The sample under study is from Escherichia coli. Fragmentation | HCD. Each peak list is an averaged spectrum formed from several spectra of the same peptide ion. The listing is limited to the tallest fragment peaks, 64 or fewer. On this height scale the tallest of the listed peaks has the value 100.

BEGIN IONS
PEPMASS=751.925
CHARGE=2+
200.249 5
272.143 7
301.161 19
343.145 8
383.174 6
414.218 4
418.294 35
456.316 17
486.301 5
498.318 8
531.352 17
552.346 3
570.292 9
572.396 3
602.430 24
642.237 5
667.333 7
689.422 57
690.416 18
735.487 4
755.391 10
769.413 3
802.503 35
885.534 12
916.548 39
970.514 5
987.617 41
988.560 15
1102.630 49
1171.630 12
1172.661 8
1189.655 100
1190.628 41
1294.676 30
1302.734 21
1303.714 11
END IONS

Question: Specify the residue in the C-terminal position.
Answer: Lysine (K).

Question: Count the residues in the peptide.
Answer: 15 residues in total.

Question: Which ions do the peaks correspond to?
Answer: y12 = 1189.655, y7 = 689.422, y11 = 1102.630, y9 = 916.548, y8 = 802.503, y13 = 1302.734, y7 iso1 = 690.416, y5 = 531.352, y12-H2O = 1171.630

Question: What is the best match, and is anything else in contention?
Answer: LSLSDANLSALLTGK, 0.99

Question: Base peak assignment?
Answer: m/z 1189.655 = y12; the last 12 residues (SDANLSALLTGK), charge 1+.